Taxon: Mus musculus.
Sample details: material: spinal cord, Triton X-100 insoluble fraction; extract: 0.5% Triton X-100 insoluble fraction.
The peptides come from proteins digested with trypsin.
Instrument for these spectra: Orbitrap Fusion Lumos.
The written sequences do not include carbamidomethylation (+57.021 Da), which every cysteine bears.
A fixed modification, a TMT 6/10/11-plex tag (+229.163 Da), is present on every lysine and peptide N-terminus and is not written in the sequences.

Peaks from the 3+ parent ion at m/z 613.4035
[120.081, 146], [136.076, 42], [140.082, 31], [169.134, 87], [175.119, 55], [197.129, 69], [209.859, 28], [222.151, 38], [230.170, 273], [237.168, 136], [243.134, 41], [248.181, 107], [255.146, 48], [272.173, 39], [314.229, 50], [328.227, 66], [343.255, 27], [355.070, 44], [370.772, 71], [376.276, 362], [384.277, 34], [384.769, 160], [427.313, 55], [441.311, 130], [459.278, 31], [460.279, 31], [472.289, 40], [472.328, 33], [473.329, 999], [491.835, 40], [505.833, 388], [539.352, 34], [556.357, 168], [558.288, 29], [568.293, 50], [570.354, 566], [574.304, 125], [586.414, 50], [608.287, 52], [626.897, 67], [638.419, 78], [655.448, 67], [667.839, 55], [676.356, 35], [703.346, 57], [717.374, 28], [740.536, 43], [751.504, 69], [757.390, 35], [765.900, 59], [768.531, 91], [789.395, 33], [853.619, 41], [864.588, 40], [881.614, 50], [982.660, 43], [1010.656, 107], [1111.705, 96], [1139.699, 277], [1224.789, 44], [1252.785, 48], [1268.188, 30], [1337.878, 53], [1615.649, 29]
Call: RGIVLLEELLPK, 99%
PTMs: only the fixed ones
Formula: C80[13C]8H154N18[15N]2O21
Theoretical neutral mass: 1837.1807 Da
Mass error: +4.4 ppm
Explained intensity: 69%
Cleavages seen: 9 of 11
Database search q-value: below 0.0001
Protein: Mitochondrial fission 1 protein (Fis1, Q9CQ92)
Position in protein: 53-64
Taxon: Mus musculus
Explained peaks:
y1 376.276
y2 473.329
y2^2 237.168
y3 586.414
b2^2 222.151
b4 655.448
b4^2 328.227
b5 768.531
b5^2 384.769
b6 881.614
b6^2 441.311
b7 1010.656
b7^2 505.833
b8 1139.699
b8^2 570.354
b9 1252.785
b9^2 626.897
b3-NH3 539.352
b4-NH3 638.419
b5-NH3 751.504
b6-NH3 864.588
a5 740.536
a6 853.619
a7 982.660
a8 1111.705
a9 1224.789
int. LE 243.134
tag ion 230.170